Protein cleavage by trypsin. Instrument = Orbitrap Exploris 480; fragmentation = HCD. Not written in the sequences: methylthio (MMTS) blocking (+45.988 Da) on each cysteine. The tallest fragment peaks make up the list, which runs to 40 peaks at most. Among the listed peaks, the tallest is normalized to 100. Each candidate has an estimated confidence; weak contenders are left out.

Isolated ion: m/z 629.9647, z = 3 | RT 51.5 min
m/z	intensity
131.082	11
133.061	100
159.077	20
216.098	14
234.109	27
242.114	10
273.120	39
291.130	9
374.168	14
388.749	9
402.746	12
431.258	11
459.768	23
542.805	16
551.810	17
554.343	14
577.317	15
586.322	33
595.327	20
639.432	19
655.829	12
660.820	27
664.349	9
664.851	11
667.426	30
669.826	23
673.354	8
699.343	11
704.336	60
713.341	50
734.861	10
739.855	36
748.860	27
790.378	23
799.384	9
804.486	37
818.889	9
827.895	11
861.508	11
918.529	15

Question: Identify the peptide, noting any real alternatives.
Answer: RVLGQLHGGPSSCSATGTN
How sure: 99%

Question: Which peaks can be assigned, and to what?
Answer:
133.06 y_1
234.11 y_2
291.13 y_3
554.34 b_5
667.43 b_6
804.49 b_7
402.75 b_7^2
861.51 b_8
431.26 b_8^2
918.53 b_9
459.77 b_9^2
551.81 b_11^2
595.33 b_12^2
669.83 b_13^2
713.34 b_14^2
748.86 b_15^2
799.38 b_16^2
827.90 b_17^2
216.10 y_2-H2O
273.12 y_3-H2O
374.17 y_4-H2O
542.81 b_11-H2O^2
586.32 b_12-H2O^2
660.82 b_13-H2O^2
704.34 b_14-H2O^2
739.86 b_15-H2O^2
790.38 b_16-H2O^2
818.89 b_17-H2O^2
639.43 a_6
131.08 internal-SA-CO
159.08 internal-SA
242.11 internal-GPS

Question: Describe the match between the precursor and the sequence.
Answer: Error -0.2 ppm vs. calculated m/z 629.9648.